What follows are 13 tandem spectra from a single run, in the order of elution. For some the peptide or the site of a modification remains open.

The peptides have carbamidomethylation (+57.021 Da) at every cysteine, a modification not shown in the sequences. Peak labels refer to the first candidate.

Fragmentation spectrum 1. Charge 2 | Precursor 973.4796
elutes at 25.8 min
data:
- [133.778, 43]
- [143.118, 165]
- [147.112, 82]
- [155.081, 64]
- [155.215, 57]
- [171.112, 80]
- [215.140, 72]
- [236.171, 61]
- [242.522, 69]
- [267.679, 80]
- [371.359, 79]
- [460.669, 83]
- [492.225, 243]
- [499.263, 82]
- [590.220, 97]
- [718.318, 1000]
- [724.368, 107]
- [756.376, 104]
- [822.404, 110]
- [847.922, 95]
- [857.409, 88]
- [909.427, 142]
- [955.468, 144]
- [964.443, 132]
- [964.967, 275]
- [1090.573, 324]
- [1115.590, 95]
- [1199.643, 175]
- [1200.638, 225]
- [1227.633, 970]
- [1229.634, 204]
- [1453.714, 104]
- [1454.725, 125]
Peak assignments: 147.112 = y1 +K; 492.225 = y4 +GCQ; 718.318 = y6 +PE; 1090.573 = b9; 1227.633 = b10 +H; 1453.714 = b12 +PE; 1199.643 = a10; 215.140 = LT internal; 1200.638 = a10 M+1; 1454.725 = b12 M+1
Likeliest peptide: VREFLCLTAHPEGCQK at M+1 - 0.80
Precursor neutral mass: 1944.945 Da (M+1 peak)

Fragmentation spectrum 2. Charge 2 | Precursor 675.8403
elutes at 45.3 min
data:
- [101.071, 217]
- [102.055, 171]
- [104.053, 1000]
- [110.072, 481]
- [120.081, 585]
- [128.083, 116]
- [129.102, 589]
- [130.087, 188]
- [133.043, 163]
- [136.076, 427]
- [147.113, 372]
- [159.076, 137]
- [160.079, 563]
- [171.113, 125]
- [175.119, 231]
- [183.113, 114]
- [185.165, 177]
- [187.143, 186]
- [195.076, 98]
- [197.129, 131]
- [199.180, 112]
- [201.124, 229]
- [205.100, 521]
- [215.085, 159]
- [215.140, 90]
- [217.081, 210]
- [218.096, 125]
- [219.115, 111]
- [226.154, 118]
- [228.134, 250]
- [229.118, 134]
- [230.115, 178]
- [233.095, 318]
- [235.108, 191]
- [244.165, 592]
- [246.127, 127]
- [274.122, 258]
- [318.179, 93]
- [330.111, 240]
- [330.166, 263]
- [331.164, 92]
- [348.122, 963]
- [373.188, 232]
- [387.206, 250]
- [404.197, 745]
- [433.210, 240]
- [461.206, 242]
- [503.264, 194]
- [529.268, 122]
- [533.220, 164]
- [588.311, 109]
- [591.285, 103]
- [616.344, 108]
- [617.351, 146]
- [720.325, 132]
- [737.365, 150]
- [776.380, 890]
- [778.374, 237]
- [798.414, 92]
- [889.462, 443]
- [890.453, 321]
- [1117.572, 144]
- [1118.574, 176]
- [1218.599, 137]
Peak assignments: 147.113 = y1 +K; 244.165 = y2 +P; 404.197 = y3 +C; 503.264 = y4 +V; 616.344 = y5 +I; 776.380 = y6 +C; 889.462 = y7 +I; 1117.572 = y9 +DL; 233.095 = b2 +MT; 348.122 = b3 +D; 461.206 = b4 +L; 129.102 = y1-H2O; 130.087 = y1-NH3; 226.154 = y2-H2O; 215.085 = b2-H2O; 330.111 = b3-H2O; 205.100 = a2; 433.210 = a4; 201.124 = DL-CO internal; 217.081 = TD internal; 229.118 = DL internal; 246.127 = IC-CO internal; 274.122 = IC internal; 330.166 = TDL internal; 373.188 = CIV internal; 387.206 = LIC internal; 533.220 = CIVC internal; 104.053 = M immonium; 133.043 = C(cam) immonium; 617.351 = y5 M+1; 1118.574 = y9 M+1
Likeliest peptide: MTDLICIVCPK at M+1 - 0.99
Mods: only the fixed ones
Bond coverage: 9 of 10
Taxon: Anaerostipes caccae
Precursor neutral mass: 1349.666 Da (M+1 peak)
Residues the ladder does not order: M1-T2

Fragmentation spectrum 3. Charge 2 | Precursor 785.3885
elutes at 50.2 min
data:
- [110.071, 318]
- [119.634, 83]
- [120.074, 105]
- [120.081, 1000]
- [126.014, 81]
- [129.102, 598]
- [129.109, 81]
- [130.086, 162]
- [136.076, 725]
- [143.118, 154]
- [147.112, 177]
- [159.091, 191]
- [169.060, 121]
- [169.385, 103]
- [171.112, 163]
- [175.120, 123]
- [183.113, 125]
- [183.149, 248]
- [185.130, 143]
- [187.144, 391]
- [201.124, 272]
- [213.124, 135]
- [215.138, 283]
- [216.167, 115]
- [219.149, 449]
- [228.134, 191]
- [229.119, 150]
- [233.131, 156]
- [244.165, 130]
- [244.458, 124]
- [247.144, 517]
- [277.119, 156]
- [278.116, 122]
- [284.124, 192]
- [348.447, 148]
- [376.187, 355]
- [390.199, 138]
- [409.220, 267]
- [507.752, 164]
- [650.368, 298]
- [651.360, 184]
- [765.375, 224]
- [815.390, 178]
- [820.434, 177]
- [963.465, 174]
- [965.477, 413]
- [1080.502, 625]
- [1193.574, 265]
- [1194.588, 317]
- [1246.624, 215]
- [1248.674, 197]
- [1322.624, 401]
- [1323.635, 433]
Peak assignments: 175.120 = y1 +R; 409.220 = y3 +FS; 650.368 = y5 +QI; 765.375 = y6 +D; 965.477 = y8 +EA; 1080.502 = y9 +D; 1193.574 = y10 +L; 1322.624 = y11 +E; 247.144 = b2 +VF; 376.187 = b3 +E; 219.149 = a2; 120.081 = F immonium; 1323.635 = y11 M+1
Likeliest peptide: VFELDEADQIFSR at M+1 - 0.99
Mods: none
Bond coverage: 8 of 12
Taxon: Anaerostipes caccae
Precursor neutral mass: 1568.762 Da (M+1 peak)
Residues the ladder does not order: V1-F2, E6-A7, Q9-I10, F11-S12

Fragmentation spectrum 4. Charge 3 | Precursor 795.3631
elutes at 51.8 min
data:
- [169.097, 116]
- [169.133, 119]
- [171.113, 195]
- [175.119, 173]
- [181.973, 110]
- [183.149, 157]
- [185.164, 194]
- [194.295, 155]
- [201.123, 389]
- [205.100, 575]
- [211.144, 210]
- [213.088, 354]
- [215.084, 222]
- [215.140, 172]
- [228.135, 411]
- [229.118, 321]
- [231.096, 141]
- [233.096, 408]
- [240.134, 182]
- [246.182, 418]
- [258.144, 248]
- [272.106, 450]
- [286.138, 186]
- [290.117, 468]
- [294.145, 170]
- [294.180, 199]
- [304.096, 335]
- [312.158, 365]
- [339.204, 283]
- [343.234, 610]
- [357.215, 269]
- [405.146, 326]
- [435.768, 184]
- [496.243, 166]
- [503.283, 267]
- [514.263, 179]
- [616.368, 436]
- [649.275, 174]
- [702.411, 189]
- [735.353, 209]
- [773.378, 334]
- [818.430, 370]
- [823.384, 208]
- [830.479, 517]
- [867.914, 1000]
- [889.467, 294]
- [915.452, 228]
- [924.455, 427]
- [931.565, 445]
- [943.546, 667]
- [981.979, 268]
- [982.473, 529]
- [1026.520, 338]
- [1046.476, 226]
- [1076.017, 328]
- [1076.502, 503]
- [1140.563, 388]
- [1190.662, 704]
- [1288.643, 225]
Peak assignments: 246.182 = y2 +VK; 503.283 = y5 +GAE; 616.368 = y6 +L; 818.430 = y8 +SD; 889.467 = y9 +A; 1026.520 = y10 +H; 1140.563 = y11 +N; 867.914 = y16²⁺; 924.455 = y17²⁺ +L; 981.979 = y18²⁺ +D; 233.096 = b2 +MT; 290.117 = b3 +G; 649.275 = b6 +MDL; 357.215 = y3-H2O; 773.378 = y14-NH3²⁺; 915.452 = y17-H2O²⁺; 215.084 = b2-H2O; 272.106 = b3-H2O; 205.100 = a2; 286.138 = DLG internal; 304.096 = GMD internal; 405.146 = TGMD internal; 982.473 = y18²⁺ M+1
Likeliest peptide: MTGMDLGDQFFNHASDLGAEVK at M+1 - 0.99
Mods: none
Bond coverage: 12 of 21
Taxon: Anaerostipes caccae
Precursor neutral mass: 2383.067 Da (M+1 peak)
Residues the ladder does not order: M1-T2, G7-F11, S15-D16, G18-E20, V21-K22

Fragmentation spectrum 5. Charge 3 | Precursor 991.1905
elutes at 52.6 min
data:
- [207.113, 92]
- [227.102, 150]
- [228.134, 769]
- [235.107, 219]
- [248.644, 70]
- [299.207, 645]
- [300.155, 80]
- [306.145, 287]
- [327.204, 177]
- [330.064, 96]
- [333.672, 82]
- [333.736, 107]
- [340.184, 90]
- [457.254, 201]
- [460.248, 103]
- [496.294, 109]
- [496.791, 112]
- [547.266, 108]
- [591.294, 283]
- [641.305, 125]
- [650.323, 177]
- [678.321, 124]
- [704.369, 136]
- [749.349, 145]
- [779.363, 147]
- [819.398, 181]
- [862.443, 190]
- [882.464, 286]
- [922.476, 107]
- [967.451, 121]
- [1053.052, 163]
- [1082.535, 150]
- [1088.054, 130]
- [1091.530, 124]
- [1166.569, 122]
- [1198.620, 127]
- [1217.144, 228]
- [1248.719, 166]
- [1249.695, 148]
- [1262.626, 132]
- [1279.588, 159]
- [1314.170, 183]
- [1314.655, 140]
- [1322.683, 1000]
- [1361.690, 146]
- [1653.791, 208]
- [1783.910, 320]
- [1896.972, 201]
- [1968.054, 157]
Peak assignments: 496.294 = y8²⁺; 1248.719 = y11 +SGI; 1088.054 = y20²⁺; 1322.683 = y25²⁺; 228.134 = b3 +VAG; 327.204 = b4 +V; 1314.170 = y25-NH3²⁺; 299.207 = a4
Likeliest peptide: VAGVPDSGIAHAIGYANESGIPFSRPFIK at M+1 - 0.35; VAGVPDSGIAHAIGYAN[Deamidated]ESGIPFSRPFIK - 0.20
The 1 Da shift has two readings: isotope or deamidation.
Precursor neutral mass: 2970.550 Da (M+1 peak)

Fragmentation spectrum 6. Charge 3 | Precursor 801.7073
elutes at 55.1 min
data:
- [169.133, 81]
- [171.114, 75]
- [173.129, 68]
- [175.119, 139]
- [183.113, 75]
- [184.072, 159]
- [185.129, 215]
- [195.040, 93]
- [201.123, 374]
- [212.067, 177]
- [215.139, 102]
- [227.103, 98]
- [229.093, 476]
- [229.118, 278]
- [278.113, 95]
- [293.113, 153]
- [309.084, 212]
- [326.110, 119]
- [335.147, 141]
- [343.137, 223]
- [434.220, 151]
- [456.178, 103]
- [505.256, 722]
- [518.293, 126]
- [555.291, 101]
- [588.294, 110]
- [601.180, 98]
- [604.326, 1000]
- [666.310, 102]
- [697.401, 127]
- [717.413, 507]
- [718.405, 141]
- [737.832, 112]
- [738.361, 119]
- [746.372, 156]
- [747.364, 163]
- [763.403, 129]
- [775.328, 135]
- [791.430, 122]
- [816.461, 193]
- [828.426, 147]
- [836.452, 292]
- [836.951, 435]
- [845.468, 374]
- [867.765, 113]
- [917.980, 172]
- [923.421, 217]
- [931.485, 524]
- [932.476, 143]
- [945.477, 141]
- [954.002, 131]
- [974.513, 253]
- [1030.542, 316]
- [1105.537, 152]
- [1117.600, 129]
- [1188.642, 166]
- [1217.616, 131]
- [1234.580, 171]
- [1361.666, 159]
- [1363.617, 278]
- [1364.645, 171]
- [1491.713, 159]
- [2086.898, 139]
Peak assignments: 175.119 = y1 +R; 335.147 = y2 +C; 434.220 = y3 +V; 505.256 = y4 +A; 604.326 = y5 +V; 717.413 = y6 +I; 845.468 = y7 +Q; 974.513 = y8 +E; 1105.537 = y9 +M; 1234.580 = y10 +E; 1363.617 = y11 +E; 1491.713 = y12 +K; 746.372 = y12²⁺; 229.093 = b2 +NN; 343.137 = b3 +N; 828.426 = y7-NH3; 212.067 = b2-NH3; 326.110 = b3-NH3; 171.114 = VA internal; 278.113 = NY internal; 293.113 = YE internal; 456.178 = YEY internal
Likeliest peptide: NNNYEYIKEEMEQIVAVCR at M+1 - 0.95; NNN[Deamidated]YEYIKEEMEQIVAVCR - 0.05
The 1 Da shift has two readings: isotope or deamidation.
Mods: only the fixed ones
Bond coverage: 14 of 18
Taxon: Anaerostipes caccae
Precursor neutral mass: 2402.100 Da (M+1 peak)
Residues the ladder does not order: Y4-I7

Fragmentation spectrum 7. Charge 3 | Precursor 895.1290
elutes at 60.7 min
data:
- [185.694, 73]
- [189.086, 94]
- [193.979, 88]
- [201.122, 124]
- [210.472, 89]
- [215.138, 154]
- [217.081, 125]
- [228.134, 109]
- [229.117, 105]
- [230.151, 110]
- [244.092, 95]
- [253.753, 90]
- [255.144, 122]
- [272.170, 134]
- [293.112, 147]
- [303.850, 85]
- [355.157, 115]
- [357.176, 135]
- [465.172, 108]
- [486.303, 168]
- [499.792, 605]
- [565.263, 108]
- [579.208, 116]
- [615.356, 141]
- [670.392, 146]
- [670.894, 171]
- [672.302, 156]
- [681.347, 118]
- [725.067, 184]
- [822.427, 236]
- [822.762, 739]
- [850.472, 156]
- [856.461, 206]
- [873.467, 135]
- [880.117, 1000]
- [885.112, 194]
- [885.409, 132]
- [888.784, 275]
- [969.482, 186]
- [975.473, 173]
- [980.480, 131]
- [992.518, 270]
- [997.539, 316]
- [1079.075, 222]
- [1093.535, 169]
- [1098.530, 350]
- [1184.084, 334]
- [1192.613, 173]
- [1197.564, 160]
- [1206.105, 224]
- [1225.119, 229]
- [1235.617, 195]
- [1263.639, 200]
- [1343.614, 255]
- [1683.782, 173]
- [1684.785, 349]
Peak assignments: 272.170 = y2 +PR; 486.303 = y4 +IT; 615.356 = y5 +E; 499.792 = y8²⁺ +RLN; 670.392 = y11²⁺ +IID; 822.427 = y20³⁺; 217.081 = b2 +SE; 1683.782 = b14; 1098.530 = b18²⁺; 255.144 = y2-NH3; 189.086 = a2; 888.784 = precursor-NH3³⁺; 357.176 = LNE internal; 670.894 = y11²⁺ M+1; 822.762 = y20³⁺ M+1; 1684.785 = b14 M+1
Likeliest peptide: SEYEYGRVTQEIIDRLNEITPR at M+2 - 0.90
Mods: none
Bond coverage: 6 of 21
Taxon: Anaerostipes caccae
Precursor neutral mass: 2682.365 Da (M+2 peak)
Residues the ladder does not order: S1-E2, Y3-E11, I12-D14, R15-N17, I19-T20, P21-R22

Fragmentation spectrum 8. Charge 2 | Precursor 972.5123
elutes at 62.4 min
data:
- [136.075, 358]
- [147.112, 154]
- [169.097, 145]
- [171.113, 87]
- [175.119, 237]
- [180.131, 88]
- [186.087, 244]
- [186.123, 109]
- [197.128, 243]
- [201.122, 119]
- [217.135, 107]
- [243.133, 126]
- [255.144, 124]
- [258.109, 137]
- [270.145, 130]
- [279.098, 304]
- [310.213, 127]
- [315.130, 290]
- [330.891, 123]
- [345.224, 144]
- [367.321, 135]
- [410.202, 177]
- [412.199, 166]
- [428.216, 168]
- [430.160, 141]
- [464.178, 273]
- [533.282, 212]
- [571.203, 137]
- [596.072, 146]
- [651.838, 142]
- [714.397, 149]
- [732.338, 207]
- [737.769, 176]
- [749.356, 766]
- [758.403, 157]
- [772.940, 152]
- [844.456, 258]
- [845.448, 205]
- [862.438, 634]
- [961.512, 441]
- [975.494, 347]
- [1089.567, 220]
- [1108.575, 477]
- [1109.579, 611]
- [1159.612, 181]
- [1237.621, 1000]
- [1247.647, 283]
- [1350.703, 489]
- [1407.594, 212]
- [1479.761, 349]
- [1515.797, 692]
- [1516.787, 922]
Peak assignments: 175.119 = y1 +R; 345.224 = y3 +VA; 844.456 = y8; 975.494 = y9 +M; 1159.612 = y11 +AI; 1515.797 = y15; 758.403 = y15²⁺; 186.087 = b3 +GAG; 315.130 = b4 +E; 428.216 = b5 +L; 410.202 = b5-H2O; 258.109 = AGE internal; 270.145 = PTA internal
Likeliest peptide: GAGELPTASAIMGDVIDVAR at M+1 - 0.85
Mods: none
Bond coverage: 8 of 19
Taxon: Anaerostipes caccae
Precursor neutral mass: 1943.010 Da (M+1 peak)
Residues the ladder does not order: G1-G3, P6-S9, A10-I11, G13-D17, V18-A19

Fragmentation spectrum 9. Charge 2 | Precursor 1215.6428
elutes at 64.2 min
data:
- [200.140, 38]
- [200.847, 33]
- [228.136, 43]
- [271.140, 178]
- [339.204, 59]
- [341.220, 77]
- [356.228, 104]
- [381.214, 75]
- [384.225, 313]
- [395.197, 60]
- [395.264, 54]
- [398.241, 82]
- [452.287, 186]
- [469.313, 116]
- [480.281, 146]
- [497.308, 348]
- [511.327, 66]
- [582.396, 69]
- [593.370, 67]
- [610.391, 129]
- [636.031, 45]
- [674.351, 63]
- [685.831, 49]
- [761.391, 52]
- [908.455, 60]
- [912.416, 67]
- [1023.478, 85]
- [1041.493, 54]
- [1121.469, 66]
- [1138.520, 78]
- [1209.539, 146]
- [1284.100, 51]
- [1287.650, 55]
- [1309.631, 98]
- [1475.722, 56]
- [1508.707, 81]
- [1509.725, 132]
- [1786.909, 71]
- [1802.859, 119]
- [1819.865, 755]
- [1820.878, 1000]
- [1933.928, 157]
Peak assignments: 674.351 = y6; 761.391 = y7 +S; 908.455 = y8 +F; 1023.478 = y9 +D; 1138.520 = y10 +D; 1209.539 = y11 +A; 1508.707 = y14 +TVV; 1819.865 = y17 +PVD; 271.140 = b3 +GVN; 384.225 = b4 +L; 497.308 = b5 +L; 610.391 = b6 +I; 356.228 = y3-H2O; 1121.469 = y10-NH3; 1802.859 = y17-NH3; 480.281 = b5-NH3; 593.370 = b6-NH3; 469.313 = a5; 582.396 = a6; 200.140 = NL-CO internal; 228.136 = NL internal; 341.220 = NLL internal; 1820.878 = y17 M+1
Likeliest peptide: GVNLLIPVDTVVADDFSNDANIK at M+1 - 0.99
Mods: none
Bond coverage: 11 of 22
Taxon: Anaerostipes caccae
Precursor neutral mass: 2429.271 Da (M+1 peak)
Residues the ladder does not order: G1-N3, P7-D9, T10-V12, N18-K23

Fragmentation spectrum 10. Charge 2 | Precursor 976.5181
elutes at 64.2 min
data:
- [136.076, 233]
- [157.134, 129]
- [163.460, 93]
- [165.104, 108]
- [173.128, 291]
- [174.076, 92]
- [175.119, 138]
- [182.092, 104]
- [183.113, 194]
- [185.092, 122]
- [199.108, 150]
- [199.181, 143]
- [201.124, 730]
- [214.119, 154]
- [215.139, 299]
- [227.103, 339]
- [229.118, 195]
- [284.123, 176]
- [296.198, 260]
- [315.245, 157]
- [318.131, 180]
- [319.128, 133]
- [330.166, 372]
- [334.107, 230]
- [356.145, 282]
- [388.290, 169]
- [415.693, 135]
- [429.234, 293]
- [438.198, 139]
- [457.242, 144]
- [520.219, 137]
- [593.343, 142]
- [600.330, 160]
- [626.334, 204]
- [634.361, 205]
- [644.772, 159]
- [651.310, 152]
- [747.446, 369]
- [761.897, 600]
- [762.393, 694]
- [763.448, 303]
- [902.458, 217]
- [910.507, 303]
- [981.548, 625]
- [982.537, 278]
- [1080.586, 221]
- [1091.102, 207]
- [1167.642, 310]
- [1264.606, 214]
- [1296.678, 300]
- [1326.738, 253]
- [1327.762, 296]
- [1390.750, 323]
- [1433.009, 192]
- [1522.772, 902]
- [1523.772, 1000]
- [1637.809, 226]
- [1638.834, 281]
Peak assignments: 388.290 = y3 +KLK; 634.361 = y5 +MD; 747.446 = y6 +I; 910.507 = y7 +Y; 981.548 = y8 +A; 1167.642 = y10 +SV; 1296.678 = y11 +E; 1522.772 = y13 +PE; 761.897 = y13²⁺; 1637.809 = y14 +D; 201.124 = b2 +VT; 429.234 = b4 +LD; 183.113 = b2-H2O; 296.198 = b3-H2O; 173.128 = a2; 330.166 = TLD internal; 356.145 = PEE internal; 136.076 = Y immonium; 762.393 = y13²⁺ M+1; 1523.772 = y13 M+1
Likeliest peptide: VTLDPEESVAYIMDKLK at M+1 - 0.99
Mods: none
Bond coverage: 10 of 16
Taxon: Anaerostipes caccae
Precursor neutral mass: 1951.022 Da (M+1 peak)
Residues the ladder does not order: V1-T2, P5-E6, S8-V9, M13-D14, K15-K17

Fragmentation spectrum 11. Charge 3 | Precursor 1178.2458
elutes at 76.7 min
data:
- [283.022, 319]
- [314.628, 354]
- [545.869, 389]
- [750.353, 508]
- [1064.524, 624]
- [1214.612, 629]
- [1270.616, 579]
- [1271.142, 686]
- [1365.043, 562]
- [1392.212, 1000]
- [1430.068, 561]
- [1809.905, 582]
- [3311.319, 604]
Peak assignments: 1064.524 = y22²⁺; 1214.612 = y26²⁺; 1271.142 = y27²⁺ +L; 1392.212 = y29²⁺ +LE; 750.353 = b7; 1809.905 = b18
Likeliest peptide: LSFEAAMLELGGSVLGFSSAN[Deamidated]SSSAAKGESIADTAR - 0.40
Precursor neutral mass: 3531.716 Da

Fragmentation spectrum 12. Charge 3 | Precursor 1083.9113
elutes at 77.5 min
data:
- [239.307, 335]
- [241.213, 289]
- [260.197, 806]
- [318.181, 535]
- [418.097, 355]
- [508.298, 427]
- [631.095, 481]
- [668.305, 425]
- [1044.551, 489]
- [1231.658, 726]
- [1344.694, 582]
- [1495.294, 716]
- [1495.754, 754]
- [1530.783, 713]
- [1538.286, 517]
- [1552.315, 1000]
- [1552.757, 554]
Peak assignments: 260.197 = y2 +LK; 508.298 = y8²⁺; 1231.658 = y10 +TD; 318.181 = b3 +AFV; 1044.551 = b10
Likeliest peptide: AFVVEDGGLREFALTLGELTDDEREIILK at M+1 - 0.60
Precursor neutral mass: 3248.712 Da (M+1 peak)

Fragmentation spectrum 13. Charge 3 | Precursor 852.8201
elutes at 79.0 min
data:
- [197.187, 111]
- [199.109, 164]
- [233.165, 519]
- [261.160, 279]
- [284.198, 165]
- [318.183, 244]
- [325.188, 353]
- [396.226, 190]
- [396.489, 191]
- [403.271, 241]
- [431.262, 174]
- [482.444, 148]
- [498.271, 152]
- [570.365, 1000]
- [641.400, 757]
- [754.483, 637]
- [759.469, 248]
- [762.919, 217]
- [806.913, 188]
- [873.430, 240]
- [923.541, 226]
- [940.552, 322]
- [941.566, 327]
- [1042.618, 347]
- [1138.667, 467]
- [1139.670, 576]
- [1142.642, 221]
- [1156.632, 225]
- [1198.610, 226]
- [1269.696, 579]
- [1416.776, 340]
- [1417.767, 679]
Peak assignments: 570.365 = y5; 641.400 = y6 +A; 754.483 = y7 +L; 940.552 = y8 +W; 1138.667 = y10 +PT; 261.160 = b2 +FI; 318.183 = b3 +G; 431.262 = b4 +I; 923.541 = b8; 1269.696 = b12; 1416.776 = b13 +F; 233.165 = a2; 403.271 = a4; 199.109 = PT internal; 284.198 = IGI internal; 325.188 = PVQ internal; 396.226 = APVQ internal; 498.271 = PTWL internal; 1139.670 = y10 M+1; 1417.767 = b13 M+1
Likeliest peptide: FIGILIEHFAGAFPTWLAPVQVK at M+2 - 0.90
Mods: none
Bond coverage: 10 of 22
Taxon: Anaerostipes caccae
Precursor neutral mass: 2555.438 Da (M+2 peak)
Residues the ladder does not order: F1-I2, L5-H8, F9-A12, P14-T15, P19-K23

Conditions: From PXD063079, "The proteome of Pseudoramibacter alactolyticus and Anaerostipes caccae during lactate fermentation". Species in the dataset: Anaerostipes caccae and Pseudoramibacter alactolyticus. Conditions of this sample: material: cells; time: mid-exponential phase. For digestion, trypsin was used. Fragmentation was carried out by HCD, with Q Exactive as the instrument.